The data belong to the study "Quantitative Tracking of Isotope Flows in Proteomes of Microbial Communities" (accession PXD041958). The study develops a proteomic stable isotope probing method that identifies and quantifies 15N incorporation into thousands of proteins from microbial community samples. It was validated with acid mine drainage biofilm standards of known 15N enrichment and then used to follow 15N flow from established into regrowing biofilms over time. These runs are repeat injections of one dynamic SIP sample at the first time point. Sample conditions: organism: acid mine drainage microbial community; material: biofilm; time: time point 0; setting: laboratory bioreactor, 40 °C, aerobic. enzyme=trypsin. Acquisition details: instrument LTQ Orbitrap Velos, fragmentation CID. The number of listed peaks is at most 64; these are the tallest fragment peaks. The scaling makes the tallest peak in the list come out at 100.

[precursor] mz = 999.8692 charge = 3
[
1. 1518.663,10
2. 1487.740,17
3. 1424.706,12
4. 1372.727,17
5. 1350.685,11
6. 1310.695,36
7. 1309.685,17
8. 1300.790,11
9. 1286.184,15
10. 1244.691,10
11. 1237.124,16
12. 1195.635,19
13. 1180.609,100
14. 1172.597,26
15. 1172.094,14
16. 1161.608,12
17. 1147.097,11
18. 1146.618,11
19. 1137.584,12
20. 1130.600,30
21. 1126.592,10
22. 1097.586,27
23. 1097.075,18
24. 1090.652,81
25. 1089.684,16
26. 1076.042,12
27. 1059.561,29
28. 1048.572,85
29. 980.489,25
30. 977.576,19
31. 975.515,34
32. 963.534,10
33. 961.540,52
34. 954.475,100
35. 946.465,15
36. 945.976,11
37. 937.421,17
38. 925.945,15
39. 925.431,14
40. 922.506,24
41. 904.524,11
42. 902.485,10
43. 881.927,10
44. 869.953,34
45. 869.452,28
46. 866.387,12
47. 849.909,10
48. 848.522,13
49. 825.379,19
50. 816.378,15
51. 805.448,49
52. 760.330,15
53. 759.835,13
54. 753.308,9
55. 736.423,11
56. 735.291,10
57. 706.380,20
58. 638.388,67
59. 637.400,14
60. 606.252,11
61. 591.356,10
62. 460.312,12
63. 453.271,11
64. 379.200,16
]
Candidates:
* LKAN[+0.9840]PIPIQ[+0.9840]IPIGSEDNFSGVVDLVTMK (0.90)
Theoretical neutral mass: 2996.5780 Da
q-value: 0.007
Measured neutral mass: 2996.586 Da
Fragment annotation:
[
1. 1518.663,10 = none
2. 1487.740,17 = none
3. 1424.706,12 = y13
4. 1372.727,17 = none
5. 1350.685,11 = none
6. 1310.695,36 = none
7. 1309.685,17 = y12
8. 1300.790,11 = b12
9. 1286.184,15 = none
10. 1244.691,10 = none
11. 1237.124,16 = none
12. 1195.635,19 = y11
13. 1180.609,100 = y22++
14. 1172.597,26 = y22-NH3++ 13C
15. 1172.094,14 = y22-NH3++
16. 1161.608,12 = none
17. 1147.097,11 = none
18. 1146.618,11 = b22++
19. 1137.584,12 = none
20. 1130.600,30 = none
21. 1126.592,10 = none
22. 1097.586,27 = b21++ 13C
23. 1097.075,18 = b21++
24. 1090.652,81 = b10
25. 1089.684,16 = none
26. 1076.042,12 = none
27. 1059.561,29 = none
28. 1048.572,85 = y10
29. 980.489,25 = none
30. 977.576,19 = b9
31. 975.515,34 = b18++
32. 963.534,10 = none
33. 961.540,52 = y9
34. 954.475,100 = y18++
35. 946.465,15 = none
36. 945.976,11 = none
37. 937.421,17 = none
38. 925.945,15 = none
39. 925.431,14 = none
40. 922.506,24 = none
41. 904.524,11 = y8
42. 902.485,10 = none
43. 881.927,10 = none
44. 869.953,34 = none
45. 869.452,28 = none
46. 866.387,12 = none
47. 849.909,10 = none
48. 848.522,13 = b8
49. 825.379,19 = none
50. 816.378,15 = none
51. 805.448,49 = y7
52. 760.330,15 = none
53. 759.835,13 = none
54. 753.308,9 = none
55. 736.423,11 = none
56. 735.291,10 = none
57. 706.380,20 = y6
58. 638.388,67 = b6
59. 637.400,14 = none
60. 606.252,11 = none
61. 591.356,10 = y5
62. 460.312,12 = none
63. 453.271,11 = int. IPIQ[+0.9840]
64. 379.200,16 = y3
]